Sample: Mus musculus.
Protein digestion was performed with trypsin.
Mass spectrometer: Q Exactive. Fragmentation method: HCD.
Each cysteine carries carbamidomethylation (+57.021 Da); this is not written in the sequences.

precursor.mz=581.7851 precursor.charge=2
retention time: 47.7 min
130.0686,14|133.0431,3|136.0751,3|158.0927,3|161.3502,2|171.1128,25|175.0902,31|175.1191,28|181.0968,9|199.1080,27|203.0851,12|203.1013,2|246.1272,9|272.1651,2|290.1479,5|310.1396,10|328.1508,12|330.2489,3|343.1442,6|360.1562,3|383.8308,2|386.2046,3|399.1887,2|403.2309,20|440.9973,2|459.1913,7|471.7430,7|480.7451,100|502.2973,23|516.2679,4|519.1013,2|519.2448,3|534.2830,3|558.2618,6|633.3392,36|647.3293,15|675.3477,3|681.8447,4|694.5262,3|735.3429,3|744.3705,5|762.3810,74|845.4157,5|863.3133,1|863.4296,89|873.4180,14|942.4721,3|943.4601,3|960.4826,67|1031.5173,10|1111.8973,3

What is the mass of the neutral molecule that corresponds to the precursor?
That works out to 1161.556 Da: (m/z − 1.00728) × 2.

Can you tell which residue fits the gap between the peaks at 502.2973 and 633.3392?
Observed difference: 131.0419. Matching residue: methionine (M). Residue mass: 131.0405.

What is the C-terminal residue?
Arginine [R].

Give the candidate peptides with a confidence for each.
MAPTEMVIDR, probability 99%

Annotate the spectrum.
158.0927: y1-NH3 | 171.1128: internal-PT-CO | 175.0902: a2 | 175.1191: y1 | 181.0968: internal-PT-H2O | 199.1080: internal-PT | 203.0851: b2 | 290.1479: y2 | 310.1396: internal-PTE-H2O | 328.1508: internal-PTE | 360.1562: internal-EMV | 386.2046: y3-NH3 | 399.1887: internal-APTE | 403.2309: y3 | 459.1913: internal-PTEM | 471.7430: y8-H2O²⁺ | 480.7451: y8²⁺ | 502.2973: y4 | 516.2679: y9²⁺ | 558.2618: internal-PTEMV | 633.3392: y5 | 744.3705: y6-H2O | 762.3810: y6 | 845.4157: y7-H2O | 863.4296: y7 | 873.4180: b8 | 942.4721: y8-H2O | 943.4601: y8-NH3 | 960.4826: y8 | 1031.5173: y9

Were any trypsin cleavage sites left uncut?
Count: 0.